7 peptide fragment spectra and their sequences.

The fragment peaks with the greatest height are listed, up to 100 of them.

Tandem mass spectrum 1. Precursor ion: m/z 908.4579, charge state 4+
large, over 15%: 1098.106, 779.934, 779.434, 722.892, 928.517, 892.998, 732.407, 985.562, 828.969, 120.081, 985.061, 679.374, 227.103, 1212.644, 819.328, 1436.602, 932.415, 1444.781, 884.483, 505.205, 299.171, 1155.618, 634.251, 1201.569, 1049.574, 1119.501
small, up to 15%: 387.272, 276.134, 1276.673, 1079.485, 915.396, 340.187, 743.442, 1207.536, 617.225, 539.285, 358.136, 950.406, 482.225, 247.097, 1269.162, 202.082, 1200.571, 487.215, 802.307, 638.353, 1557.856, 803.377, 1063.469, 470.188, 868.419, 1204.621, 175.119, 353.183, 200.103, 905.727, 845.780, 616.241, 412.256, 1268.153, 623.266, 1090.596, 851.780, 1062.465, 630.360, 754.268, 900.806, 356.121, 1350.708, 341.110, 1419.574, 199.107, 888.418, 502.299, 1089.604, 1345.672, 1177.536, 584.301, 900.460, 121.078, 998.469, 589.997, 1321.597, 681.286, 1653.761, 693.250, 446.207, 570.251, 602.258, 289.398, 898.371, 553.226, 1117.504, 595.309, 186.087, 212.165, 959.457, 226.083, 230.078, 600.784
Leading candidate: GDSNLM(+15.99)GQLFQNDPELAQVISGSDLNKLQDVLR
Certainty: 0.99
Residues the ladder does not order: G1-L5, G7-Q8, G22-K27, V31-L32
Peak labels: {"175.119": "y1+", "387.272": "y3+", "502.299": "y4+", "630.360": "y5+", "743.442": "y6+", "679.374": "y12++", "1444.781": "y13+", "722.892": "y13++", "1557.856": "y14+", "779.434": "y14++", "828.969": "y15++", "892.998": "y16++", "928.517": "y17++", "985.061": "y18++", "1049.574": "y19++", "1098.106": "y20++", "732.407": "y20+++", "1155.618": "y21++", "1212.644": "y22++", "1276.673": "y23++", "487.215": "b5+", "634.251": "b6+", "819.328": "b8+", "932.415": "b9+", "1079.485": "b10+", "1207.536": "b11+", "1321.597": "b12+", "1436.602": "b13+", "884.483": "y16-NH3++", "1268.153": "y23-NH3++", "356.121": "b4-H2O+", "470.188": "b5-NH3+", "570.251": "b6-CH4SO+", "616.241": "b6-H2O+", "617.225": "b6-NH3+", "802.307": "b8-NH3+", "868.419": "b9-CH4SO+", "915.396": "b9-NH3+", "1062.465": "b10-NH3+", "1419.574": "b13-NH3+", "186.087": "int GQ", "199.107": "int PE-CO", "200.103": "int AQ", "202.082": "int SN", "227.103": "int PE", "230.078": "int ND", "276.134": "int FQ", "299.171": "int GQL", "340.187": "int PEL", "358.136": "int QND", "412.256": "int LAQV", "446.207": "int LM(+15.99)GQ", "505.205": "int FQND", "539.285": "int PELAQ", "638.353": "int PELAQV", "120.081": "imm(F)", "779.934": "y14++ 13C", "985.562": "y18++ 13C", "1063.469": "b10-NH3+ 13C"}

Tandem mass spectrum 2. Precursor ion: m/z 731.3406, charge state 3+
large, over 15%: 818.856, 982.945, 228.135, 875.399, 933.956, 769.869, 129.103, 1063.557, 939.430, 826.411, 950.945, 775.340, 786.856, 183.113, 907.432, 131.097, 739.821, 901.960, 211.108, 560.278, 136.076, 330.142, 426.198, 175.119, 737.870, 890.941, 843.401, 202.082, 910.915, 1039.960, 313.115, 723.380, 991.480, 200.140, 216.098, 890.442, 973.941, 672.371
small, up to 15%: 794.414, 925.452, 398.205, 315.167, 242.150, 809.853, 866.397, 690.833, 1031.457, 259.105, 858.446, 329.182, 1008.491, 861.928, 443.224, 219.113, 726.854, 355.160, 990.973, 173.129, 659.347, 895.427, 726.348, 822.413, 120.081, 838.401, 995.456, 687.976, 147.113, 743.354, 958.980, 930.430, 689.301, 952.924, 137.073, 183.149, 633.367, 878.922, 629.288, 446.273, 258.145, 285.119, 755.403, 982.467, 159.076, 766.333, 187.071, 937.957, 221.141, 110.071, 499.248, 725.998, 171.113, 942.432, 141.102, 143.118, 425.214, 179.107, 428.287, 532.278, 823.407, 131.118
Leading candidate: INSGALSATM(+15.99)S(+79.97)PKDNYASLR
Certainty: 0.95
Residues the ladder does not order: M10-S11, P12-K13, N15-Y16, A17-L19
Peak labels: {"175.119": "y1+", "446.273": "y4+", "723.380": "y6+", "838.401": "y7+", "1063.557": "y9+", "532.278": "y9++", "689.301": "y11++", "739.821": "y12++", "775.340": "y13++", "818.856": "y14++", "875.399": "y15++", "910.915": "y16++", "939.430": "y17++", "982.945": "y18++", "1039.960": "y19++", "228.135": "b2+", "315.167": "b3+", "443.224": "b5+", "690.833": "y12-H3PO4++", "726.348": "y13-H3PO4++", "766.333": "y13-H2O++", "769.869": "y14-H3PO4++", "786.856": "y14-CH4SO++", "809.853": "y14-H2O++", "826.411": "y15-H3PO4++", "843.401": "y15-CH4SO++", "866.397": "y15-H2O++", "861.928": "y16-H3PO4++", "878.922": "y16-CH4SO++", "890.442": "y17-H3PO4++", "907.432": "y17-CH4SO++", "930.430": "y17-H2O++", "933.956": "y18-H3PO4++", "950.945": "y18-CH4SO++", "973.941": "y18-H2O++", "990.973": "y19-H3PO4++", "211.108": "b2-NH3+", "355.160": "b4-NH3+", "425.214": "b5-H2O+", "426.198": "b5-NH3+", "743.354": "b15-H3PO4++", "200.140": "a2+", "159.076": "int SA", "202.082": "int NS", "216.098": "int SGA", "242.150": "int GAL", "259.105": "int NSG", "329.182": "int SGAL", "330.142": "int NSGA", "136.076": "imm(Y)", "726.854": "y13-H3PO4++ 13C", "890.941": "y17-H3PO4++ 13C", "991.480": "y19-H3PO4++ 13C"}

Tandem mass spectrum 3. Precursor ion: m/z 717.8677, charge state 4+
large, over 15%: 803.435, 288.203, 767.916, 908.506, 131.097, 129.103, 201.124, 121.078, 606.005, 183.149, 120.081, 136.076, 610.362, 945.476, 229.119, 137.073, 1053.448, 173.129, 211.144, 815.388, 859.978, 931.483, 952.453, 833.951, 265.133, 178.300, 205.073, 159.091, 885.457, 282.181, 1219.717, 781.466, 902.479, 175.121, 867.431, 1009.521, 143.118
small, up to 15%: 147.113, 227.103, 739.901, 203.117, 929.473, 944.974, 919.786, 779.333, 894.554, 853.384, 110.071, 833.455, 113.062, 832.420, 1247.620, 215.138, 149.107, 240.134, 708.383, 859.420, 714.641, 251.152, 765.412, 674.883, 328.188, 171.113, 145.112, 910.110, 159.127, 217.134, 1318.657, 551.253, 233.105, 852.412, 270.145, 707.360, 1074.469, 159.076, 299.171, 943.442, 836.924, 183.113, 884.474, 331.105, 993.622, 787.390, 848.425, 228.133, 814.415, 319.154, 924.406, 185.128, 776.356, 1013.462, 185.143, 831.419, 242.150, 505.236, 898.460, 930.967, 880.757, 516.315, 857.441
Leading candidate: DIVYM(+15.99)QSAEPLAGEEPEVLHKLDLR
Certainty: 0.99
Residues the ladder does not order: D1-I2, Y4-S7, G13-E14, P16-E17, H20-K21, L22-D23
Peak labels: {"175.121": "y1+", "288.203": "y2+", "516.315": "y4+", "781.466": "y6+", "894.554": "y7+", "993.622": "y8+", "1219.717": "y10+", "610.362": "y10++", "674.883": "y11++", "767.916": "y13++", "803.435": "y14++", "859.978": "y15++", "908.506": "y16++", "606.005": "y16+++", "229.119": "b2+", "328.188": "b3+", "853.384": "b7+", "924.406": "b8+", "1053.448": "b9+", "201.124": "a2+", "242.150": "int LAG", "282.181": "int PLA", "110.071": "imm(H)", "136.076": "imm(Y)"}

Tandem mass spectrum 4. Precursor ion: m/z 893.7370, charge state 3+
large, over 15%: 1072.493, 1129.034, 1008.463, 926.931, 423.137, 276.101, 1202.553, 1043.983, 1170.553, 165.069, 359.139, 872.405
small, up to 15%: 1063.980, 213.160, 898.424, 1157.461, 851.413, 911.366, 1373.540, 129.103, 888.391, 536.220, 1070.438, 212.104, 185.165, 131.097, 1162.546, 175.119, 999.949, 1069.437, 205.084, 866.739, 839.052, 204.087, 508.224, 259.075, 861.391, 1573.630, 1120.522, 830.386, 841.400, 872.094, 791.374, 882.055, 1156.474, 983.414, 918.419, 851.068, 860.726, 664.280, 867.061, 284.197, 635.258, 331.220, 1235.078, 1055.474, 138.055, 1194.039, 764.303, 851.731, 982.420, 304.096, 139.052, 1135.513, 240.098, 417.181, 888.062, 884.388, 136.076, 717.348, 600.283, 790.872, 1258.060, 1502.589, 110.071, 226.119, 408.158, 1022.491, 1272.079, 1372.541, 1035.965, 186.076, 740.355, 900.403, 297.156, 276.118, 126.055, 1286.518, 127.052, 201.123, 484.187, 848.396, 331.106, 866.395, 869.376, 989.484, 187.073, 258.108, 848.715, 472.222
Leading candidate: M(+15.99)QM(+15.99)LGAYGNTTNNNNAYELSERR
Certainty: 0.99
Residues the ladder does not order: M1-Q2, N12-E21
Peak labels: {"175.119": "y1+", "331.220": "y2+", "740.355": "y12++", "790.872": "y13++", "841.400": "y14++", "898.424": "y15++", "926.931": "y16++", "1008.463": "y17++", "1043.983": "y18++", "1072.493": "y19++", "1129.034": "y20++", "1202.553": "y21++", "276.101": "b2+", "423.137": "b3+", "536.220": "b4+", "664.280": "b6+", "918.419": "y16-NH3++", "999.949": "y17-NH3++", "1063.980": "y19-NH3++", "1170.553": "y21-CH4SO++", "1194.039": "y21-NH3++", "1258.060": "y22-NH3++", "212.104": "b2-CH4SO+", "259.075": "b2-NH3+", "359.139": "b3-CH4SO+", "472.222": "b4-CH4SO+", "600.283": "b6-CH4SO+", "508.224": "a4+", "872.405": "prec-CH4SO+++", "888.062": "prec-NH3+++", "201.123": "int LS", "136.076": "imm(Y)", "791.374": "y13++ 13C", "888.391": "prec-NH3+++ 13C"}

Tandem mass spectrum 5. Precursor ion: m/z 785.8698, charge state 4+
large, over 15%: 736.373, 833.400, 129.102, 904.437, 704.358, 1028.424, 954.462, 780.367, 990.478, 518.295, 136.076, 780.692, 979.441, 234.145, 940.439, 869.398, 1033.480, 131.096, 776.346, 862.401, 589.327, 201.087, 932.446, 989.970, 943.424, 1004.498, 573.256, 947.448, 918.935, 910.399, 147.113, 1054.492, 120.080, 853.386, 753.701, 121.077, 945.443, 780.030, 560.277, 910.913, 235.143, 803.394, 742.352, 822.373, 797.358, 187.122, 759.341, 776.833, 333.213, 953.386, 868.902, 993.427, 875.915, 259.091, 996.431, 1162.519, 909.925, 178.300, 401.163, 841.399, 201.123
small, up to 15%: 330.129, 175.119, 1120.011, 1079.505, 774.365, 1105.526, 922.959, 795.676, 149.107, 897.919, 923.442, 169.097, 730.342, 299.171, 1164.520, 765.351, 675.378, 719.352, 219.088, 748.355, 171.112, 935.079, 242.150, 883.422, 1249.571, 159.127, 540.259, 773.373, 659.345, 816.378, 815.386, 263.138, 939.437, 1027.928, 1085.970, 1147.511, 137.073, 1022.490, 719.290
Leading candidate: VYTSQM(+15.99)QHM(+15.99)KDIAGTLAAEEAEDAGQVSK
Certainty: 0.99
Residues the ladder does not order: V1-Y2, T3-T15, G25-Q26
Peak labels: {"147.113": "y1+", "234.145": "y2+", "333.213": "y3+", "518.295": "y5+", "589.327": "y6+", "704.358": "y7+", "833.400": "y8+", "904.437": "y9+", "1033.480": "y10+", "1162.519": "y11+", "263.138": "b2+", "862.401": "b15++", "918.935": "b16++", "954.462": "b17++", "989.970": "b18++", "1054.492": "b19++", "129.102": "y1-H2O+", "815.386": "y8-H2O+", "816.378": "y8-NH3+", "573.256": "y11-NH3++", "853.386": "b15-H2O++", "909.925": "b16-H2O++", "945.443": "b17-H2O++", "235.143": "a2+", "242.150": "int IAG", "330.129": "int AEE", "401.163": "int AAEE", "136.076": "imm(Y)", "990.478": "b18++ 13C"}

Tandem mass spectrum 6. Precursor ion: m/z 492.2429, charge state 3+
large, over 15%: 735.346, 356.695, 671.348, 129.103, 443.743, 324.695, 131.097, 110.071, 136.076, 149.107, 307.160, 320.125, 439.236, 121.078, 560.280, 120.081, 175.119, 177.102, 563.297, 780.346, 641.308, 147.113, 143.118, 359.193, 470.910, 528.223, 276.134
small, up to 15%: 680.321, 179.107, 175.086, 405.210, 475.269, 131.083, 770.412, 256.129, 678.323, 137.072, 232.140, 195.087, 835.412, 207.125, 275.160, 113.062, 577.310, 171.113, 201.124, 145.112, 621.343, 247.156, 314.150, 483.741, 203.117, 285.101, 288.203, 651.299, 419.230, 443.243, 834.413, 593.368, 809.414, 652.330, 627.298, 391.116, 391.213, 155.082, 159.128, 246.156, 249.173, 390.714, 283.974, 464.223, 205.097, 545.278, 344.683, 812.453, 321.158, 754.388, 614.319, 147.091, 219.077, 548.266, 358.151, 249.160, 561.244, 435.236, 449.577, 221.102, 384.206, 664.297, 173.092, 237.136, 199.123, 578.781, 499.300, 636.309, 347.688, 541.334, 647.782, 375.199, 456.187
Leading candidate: HM(+15.99)KDIVGDQM(+15.99)LR
Certainty: 0.99
Residues the ladder does not order: H1-M2, K3-D4
Peak labels: {"175.119": "y1+", "288.203": "y2+", "435.236": "y3+", "563.297": "y4+", "678.323": "y5+", "735.346": "y6+", "834.413": "y7+", "285.101": "b2+", "528.223": "b4+", "641.308": "b5+", "321.158": "b5++", "499.300": "y4-CH4SO+", "545.278": "y4-H2O+", "614.319": "y5-CH4SO+", "671.348": "y6-CH4SO+", "770.412": "y7-CH4SO+", "221.102": "b2-CH4SO+", "464.223": "b4-CH4SO+", "577.310": "b5-CH4SO+", "470.910": "prec-CH4SO+++", "110.071": "imm(H)"}

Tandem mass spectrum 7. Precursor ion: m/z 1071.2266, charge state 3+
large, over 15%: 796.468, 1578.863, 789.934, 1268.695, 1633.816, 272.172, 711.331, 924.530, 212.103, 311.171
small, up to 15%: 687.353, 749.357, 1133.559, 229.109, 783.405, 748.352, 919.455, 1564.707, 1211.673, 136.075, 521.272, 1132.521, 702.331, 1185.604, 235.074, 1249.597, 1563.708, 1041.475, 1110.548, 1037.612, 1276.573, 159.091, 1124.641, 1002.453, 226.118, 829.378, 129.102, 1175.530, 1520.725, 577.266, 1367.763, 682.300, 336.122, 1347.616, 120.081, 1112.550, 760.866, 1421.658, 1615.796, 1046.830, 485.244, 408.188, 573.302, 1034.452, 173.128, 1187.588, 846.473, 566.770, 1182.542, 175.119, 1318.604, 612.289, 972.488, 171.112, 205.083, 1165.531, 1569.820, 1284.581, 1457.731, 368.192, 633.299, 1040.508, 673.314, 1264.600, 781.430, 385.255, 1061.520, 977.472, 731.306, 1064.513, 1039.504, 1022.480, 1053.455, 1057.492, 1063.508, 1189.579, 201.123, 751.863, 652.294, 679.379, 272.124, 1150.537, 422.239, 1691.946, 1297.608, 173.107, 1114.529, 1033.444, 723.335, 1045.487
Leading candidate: SM(+15.99)TLGKDGLGSSVGDVLPNVGSSLQPGGSLLPR
Certainty: 0.99
Residues the ladder does not order: S1-M2, L4-D7, G8-L9, G10-S11, G14-D15, P18-N19, P26-L30
Peak labels: {"175.119": "y1+", "272.172": "y2+", "385.255": "y3+", "796.468": "y8+", "924.530": "y9+", "1037.612": "y10+", "1124.641": "y11+", "1211.673": "y12+", "1268.695": "y13+", "1367.763": "y14+", "1578.863": "y16+", "789.934": "y16++", "1691.946": "y17+", "846.473": "y17++", "235.074": "b2+", "336.122": "b3+", "749.357": "b7+", "919.455": "b9+", "1063.508": "b11+", "1150.537": "b12+", "1249.597": "b13+", "1421.658": "b15+", "711.331": "b15++", "1520.725": "b16+", "760.866": "b16++", "1633.816": "b17+", "972.488": "b20++", "272.124": "b3-CH4SO+", "1132.521": "b12-H2O+", "566.770": "b12-H2O++", "1185.604": "b13-CH4SO+", "702.331": "b15-H2O++", "751.863": "b16-H2O++", "1569.820": "b17-CH4SO+", "1615.796": "b17-H2O+", "171.112": "int LG", "173.128": "int SL-CO", "201.123": "int SL", "212.103": "int PN", "226.118": "int QP", "311.171": "int PNV", "368.192": "int PNVG", "1064.513": "b11+ 13C"}

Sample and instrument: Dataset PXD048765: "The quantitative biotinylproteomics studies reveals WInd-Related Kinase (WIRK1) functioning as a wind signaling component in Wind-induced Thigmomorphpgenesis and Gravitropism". Sample: Arabidopsis thaliana. Recorded on Orbitrap Fusion Lumos.